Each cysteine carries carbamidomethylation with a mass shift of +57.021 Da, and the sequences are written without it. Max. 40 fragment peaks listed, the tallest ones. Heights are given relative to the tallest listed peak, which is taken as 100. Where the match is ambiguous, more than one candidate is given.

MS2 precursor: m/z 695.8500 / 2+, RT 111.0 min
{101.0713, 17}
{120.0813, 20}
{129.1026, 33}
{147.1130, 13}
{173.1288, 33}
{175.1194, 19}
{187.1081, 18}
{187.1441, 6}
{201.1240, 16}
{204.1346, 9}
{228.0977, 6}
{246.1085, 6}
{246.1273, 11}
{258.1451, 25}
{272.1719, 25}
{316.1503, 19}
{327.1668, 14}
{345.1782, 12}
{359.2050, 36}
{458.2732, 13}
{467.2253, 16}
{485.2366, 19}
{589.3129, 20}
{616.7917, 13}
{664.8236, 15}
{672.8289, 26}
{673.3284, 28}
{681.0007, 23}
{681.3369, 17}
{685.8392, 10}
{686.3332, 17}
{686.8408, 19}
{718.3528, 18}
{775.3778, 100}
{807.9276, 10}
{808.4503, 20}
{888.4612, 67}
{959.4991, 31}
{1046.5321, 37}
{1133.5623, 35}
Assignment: SGLSSALGEMVSPR [highly likely, 90%]
Calculated mass: 1389.6922 Da; Precursor error: -4.9 ppm; Explained intensity: 62%; Bond coverage: 11 of 13; Neutral mass: 1389.685 Da
Peak assignments: 173.1288 LS-CO internal; 175.1194 y1; 187.1081 VS internal; 201.1240 LS internal; 228.0977 SSA-H2O internal; 246.1085 SSA internal; 258.1451 b3; 272.1719 y2; 327.1668 b4-H2O; 345.1782 b4; 359.2050 y3; 458.2732 y4; 485.2366 b6-H2O; 589.3129 y5; 718.3528 y6; 775.3778 y7; 888.4612 y8; 959.4991 y9; 1046.5321 y10; 1133.5623 y11

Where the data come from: Source organism: Homo sapiens. Experimental condition: strain: K562; material: cytoplasmic fraction; extract: total protein; method: nanoLC-MS/MS Q Exactive Plus, data-dependent. The enzyme used for digestion was trypsin. Fragmentation = HCD.